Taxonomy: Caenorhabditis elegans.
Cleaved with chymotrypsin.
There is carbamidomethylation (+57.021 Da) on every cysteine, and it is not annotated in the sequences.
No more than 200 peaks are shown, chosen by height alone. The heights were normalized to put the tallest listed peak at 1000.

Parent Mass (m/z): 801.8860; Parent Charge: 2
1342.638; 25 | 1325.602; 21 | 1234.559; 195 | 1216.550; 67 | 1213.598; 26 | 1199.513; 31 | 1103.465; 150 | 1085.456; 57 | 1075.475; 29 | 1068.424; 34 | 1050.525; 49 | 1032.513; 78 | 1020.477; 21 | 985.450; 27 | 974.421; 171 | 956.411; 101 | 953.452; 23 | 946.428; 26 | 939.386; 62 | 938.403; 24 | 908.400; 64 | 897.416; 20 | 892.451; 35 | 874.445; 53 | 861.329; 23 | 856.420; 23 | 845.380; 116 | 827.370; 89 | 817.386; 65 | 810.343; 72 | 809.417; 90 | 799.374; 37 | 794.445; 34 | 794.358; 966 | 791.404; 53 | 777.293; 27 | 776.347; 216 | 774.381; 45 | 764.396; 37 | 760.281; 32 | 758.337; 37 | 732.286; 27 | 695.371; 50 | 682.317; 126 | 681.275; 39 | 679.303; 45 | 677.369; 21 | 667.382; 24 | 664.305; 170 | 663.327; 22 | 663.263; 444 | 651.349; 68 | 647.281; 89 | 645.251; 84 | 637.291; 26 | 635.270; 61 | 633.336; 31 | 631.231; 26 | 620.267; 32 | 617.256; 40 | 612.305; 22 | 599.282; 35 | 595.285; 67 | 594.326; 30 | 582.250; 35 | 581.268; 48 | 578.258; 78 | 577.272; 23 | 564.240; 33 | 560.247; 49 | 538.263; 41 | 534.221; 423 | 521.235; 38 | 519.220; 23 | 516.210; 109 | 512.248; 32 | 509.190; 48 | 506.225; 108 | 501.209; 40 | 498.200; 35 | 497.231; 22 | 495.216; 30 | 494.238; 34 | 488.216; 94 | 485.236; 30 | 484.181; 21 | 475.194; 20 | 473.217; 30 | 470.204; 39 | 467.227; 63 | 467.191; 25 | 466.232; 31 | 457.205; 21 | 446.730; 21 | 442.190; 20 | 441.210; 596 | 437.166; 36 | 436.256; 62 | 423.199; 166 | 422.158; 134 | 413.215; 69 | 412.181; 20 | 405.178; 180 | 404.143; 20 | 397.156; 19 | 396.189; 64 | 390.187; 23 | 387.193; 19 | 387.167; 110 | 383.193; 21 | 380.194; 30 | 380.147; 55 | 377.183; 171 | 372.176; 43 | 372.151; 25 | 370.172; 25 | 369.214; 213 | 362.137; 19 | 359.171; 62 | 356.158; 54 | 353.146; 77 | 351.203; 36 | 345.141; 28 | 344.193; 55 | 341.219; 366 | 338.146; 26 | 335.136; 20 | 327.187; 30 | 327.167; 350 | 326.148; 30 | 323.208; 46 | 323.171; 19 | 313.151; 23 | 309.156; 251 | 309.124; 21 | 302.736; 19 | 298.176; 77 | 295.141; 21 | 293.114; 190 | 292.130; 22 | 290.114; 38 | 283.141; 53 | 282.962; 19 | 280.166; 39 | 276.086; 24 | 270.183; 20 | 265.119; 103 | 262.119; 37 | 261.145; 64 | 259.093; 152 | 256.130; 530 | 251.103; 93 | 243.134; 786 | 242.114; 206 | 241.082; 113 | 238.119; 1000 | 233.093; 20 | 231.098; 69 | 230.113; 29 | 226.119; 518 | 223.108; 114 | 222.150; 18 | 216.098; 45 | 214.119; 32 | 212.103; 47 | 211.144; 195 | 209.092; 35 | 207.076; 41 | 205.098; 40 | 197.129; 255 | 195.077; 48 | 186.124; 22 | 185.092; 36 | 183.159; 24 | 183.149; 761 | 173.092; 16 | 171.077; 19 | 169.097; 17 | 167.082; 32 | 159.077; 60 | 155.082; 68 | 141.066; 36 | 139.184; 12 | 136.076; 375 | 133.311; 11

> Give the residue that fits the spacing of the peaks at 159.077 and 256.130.
The gap amounts to 97.053; the matching residue is proline (P) at residue mass 97.053.

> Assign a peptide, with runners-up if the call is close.
ASPIPQTNPGSYEEL, almost certain, 99%

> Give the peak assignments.
ion	m/z
imm. Y	136.076
b2-H2O	141.066
b2	159.077
b3-H2O	238.119
PGS internal	242.114
y2-H2O	243.134
b3	256.130
y2	261.145
SPI-H2O internal	280.166
TNP-H2O internal	295.141
SPI internal	298.176
PQT-H2O internal	309.156
TNP internal	313.151
PQT internal	327.167
a4	341.219
b4-H2O	351.203
NPGS internal	356.158
SYE-H2O internal	362.137
b4	369.214
TNPG internal	370.172
y3-H2O	372.176
SYE internal	380.147
y3	390.187
YEE-H2O internal	404.143
PGSY internal	405.178
YEE internal	422.158
PIPQ internal	436.256
GSYE internal	437.166
PQTN internal	441.210
SYEE internal	509.190
PGSYE internal	534.221
PQTNP internal	538.263
b6	594.326
PQTNPG internal	595.285
PIPQTN internal	651.349
PGSYEE internal	663.263
a7	667.382
b7-H2O	677.369
b7	695.371
y7-H2O	776.347
b8-H2O	791.404
y7	794.358
b8	809.417
y8	908.400
b11-H2O	1032.513
b11	1050.525
y11-H2O	1216.550
y11	1234.559
b13-NH3	1325.602
b13	1342.638